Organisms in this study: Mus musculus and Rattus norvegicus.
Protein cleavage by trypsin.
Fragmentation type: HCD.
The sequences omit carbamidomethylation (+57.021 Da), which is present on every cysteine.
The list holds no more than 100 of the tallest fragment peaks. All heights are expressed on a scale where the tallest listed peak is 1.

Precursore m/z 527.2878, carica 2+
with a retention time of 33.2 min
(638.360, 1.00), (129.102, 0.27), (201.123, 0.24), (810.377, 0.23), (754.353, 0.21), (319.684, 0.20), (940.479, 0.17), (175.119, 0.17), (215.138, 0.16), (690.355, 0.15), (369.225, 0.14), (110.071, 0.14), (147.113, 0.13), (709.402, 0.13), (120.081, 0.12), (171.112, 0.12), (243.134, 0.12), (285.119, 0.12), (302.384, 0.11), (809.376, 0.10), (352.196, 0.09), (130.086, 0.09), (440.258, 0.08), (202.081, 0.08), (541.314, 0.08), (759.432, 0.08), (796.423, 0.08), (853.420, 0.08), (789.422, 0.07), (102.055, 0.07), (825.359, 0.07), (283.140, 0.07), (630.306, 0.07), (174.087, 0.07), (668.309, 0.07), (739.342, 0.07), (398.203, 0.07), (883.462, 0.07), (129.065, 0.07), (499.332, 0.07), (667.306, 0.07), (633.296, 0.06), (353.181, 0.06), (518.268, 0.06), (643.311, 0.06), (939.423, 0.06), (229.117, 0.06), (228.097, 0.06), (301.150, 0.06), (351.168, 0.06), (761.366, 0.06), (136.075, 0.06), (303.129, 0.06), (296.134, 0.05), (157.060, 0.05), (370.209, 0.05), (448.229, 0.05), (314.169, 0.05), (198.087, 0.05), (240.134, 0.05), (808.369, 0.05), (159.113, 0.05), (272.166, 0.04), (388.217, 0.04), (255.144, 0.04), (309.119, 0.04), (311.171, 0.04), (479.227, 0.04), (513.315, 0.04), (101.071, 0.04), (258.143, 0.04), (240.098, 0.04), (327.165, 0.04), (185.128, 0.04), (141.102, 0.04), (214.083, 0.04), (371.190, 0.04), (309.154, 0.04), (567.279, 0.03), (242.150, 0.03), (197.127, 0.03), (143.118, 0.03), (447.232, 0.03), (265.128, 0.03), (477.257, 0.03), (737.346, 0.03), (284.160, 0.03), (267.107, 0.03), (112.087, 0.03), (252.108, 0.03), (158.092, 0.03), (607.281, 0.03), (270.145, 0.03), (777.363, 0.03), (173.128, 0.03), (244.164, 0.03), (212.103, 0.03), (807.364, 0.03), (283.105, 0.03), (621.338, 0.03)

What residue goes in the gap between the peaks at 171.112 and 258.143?
The observed gap, 87.031, agrees with the residue mass of serine (S), 87.032.

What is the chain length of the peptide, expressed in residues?
Its length is 11 residues.

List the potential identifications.
LGSSAPTAPPR
ID confidence: very high

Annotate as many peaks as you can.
[(175.119, "y_1 +R"), (272.166, "y_2 +P"), (369.225, "y_3 +P"), (440.258, "y_4 +A"), (541.314, "y_5 +T"), (638.360, "y_6 +P"), (319.684, "y_6++"), (709.402, "y_7 +A"), (796.423, "y_8 +S"), (883.462, "y_9 +S"), (940.479, "y_10 +G"), (171.112, "b_2 +LG"), (258.143, "b_3 +S"), (158.092, "y_1-NH3"), (255.144, "y_2-NH3"), (352.196, "y_3-NH3"), (621.338, "y_6-NH3"), (311.171, "y_6-NH3++"), (240.134, "b_3-H2O"), (327.165, "b_4-H2O"), (398.203, "b_5-H2O"), (143.118, "a_2"), (270.145, "internal APT"), (303.129, "internal GSSA"), (112.087, "R-NH3 immonium")]

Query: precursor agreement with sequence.
Computed m/z 527.2880, giving -0.4 ppm error.